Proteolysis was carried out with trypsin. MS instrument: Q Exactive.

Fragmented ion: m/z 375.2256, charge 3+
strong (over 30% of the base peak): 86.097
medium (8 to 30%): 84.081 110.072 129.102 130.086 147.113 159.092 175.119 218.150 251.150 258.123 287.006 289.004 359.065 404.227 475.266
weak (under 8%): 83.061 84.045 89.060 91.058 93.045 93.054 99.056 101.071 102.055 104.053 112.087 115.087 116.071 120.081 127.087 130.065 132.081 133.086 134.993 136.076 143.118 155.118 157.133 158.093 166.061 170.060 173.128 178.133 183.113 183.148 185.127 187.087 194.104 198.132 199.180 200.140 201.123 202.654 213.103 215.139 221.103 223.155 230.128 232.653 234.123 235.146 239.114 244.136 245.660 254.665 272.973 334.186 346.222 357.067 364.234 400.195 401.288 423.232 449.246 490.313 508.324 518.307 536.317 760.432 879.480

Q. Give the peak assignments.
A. y1 at 147.113, y2 at 218.150, y3 at 404.227, y4 at 475.266, y7 at 760.432, y8++ at 449.246, b3 at 364.234, b5 at 536.317, y1-H2O at 129.102, y1-NH3 at 130.086, y2-H2O at 200.140, y2-NH3 at 201.123, y3-NH3++ at 194.104, y8-H2O at 879.480, b3-H2O at 346.222, b5-H2O at 518.307, a2 at 199.180, a5 at 508.324, int AI-CO at 157.133, int AI at 185.127, int HT-H2O at 221.103, int LH-CO at 223.155, int AW-CO at 230.128, int HT at 239.114, int LH at 251.150, int AW at 258.123, int LHTA at 423.232, K-NH3 immonium at 84.081, L/I immonium at 86.097, H immonium at 110.072, W immonium at 159.092

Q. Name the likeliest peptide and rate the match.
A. LLHTAIAWAK (0.99)